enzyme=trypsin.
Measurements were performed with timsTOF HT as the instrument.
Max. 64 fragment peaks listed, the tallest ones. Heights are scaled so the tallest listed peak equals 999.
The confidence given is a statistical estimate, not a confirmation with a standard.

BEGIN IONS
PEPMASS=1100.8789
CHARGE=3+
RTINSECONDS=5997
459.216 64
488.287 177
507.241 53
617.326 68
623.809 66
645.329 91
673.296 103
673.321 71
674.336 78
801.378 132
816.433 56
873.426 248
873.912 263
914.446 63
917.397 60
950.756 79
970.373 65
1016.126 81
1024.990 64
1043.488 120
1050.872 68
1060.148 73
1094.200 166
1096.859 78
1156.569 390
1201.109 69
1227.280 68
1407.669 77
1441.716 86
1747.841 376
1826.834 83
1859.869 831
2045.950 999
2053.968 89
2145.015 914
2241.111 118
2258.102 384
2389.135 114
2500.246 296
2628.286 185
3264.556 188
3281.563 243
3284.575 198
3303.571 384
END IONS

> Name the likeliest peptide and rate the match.
1) SEEIDVQLEIVWNPVDSTSSQQQAELNNK 90%

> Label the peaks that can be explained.
b4 459.216; y4 488.287; y5 617.326; y11++ 623.809; b6 673.296; y12++ 674.336; b7 801.378; y7 816.433; y16++ 873.426; b8 914.446; b9 1043.488; b10 1156.569; b12 1441.716; y17 1859.869; y18 2045.950; y19 2145.015; y20-NH3 2241.111; y20 2258.102; y22 2500.246; y23 2628.286

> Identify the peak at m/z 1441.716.
The peak at m/z 1441.716 comes from b12, that is, the first 12 residues (SEEIDVQLEIVW), charge 1+.

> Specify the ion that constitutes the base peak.
The ion at m/z 2045.950 is y18, corresponding to the last 18 residues (WNPVDSTSSQQQAELNNK), charge 1+.

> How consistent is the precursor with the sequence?
The calculated m/z equals 1100.8671; accordingly, the error equals +10.8 ppm.